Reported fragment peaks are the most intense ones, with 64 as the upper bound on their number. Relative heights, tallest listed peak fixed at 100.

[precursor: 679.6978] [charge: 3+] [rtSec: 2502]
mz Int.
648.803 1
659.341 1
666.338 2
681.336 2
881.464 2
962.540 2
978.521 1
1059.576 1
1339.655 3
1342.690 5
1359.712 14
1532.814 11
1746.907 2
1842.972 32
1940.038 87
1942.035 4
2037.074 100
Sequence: PPPNVPGPRFPPPNFPGPR
P(correct): 85%
Could also be: another sequence or form (15%)
Share of listed intensity explained: 87%
Cleavage: one end was not made by the enzyme
Fragment assignments: 659.341: b7, 881.464: y8, 978.521: y9, 1059.576: b10, 1532.814: y14, 1842.972: y17, 1940.038: y18, 2037.074: p

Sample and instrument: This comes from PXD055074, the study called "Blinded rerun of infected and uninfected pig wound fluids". Origin (species): Sus scrofa domesticus. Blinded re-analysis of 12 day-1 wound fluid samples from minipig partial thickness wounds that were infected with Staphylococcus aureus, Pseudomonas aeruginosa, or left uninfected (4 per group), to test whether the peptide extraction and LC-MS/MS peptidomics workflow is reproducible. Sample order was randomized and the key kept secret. Experimental condition: material: wound fluid from dressing; time: 24 hours post infection (day 1); extract: endogenous peptides (30 kDa filtrate). The protease used was trypsin. For these measurements the instrument was timsTOF HT.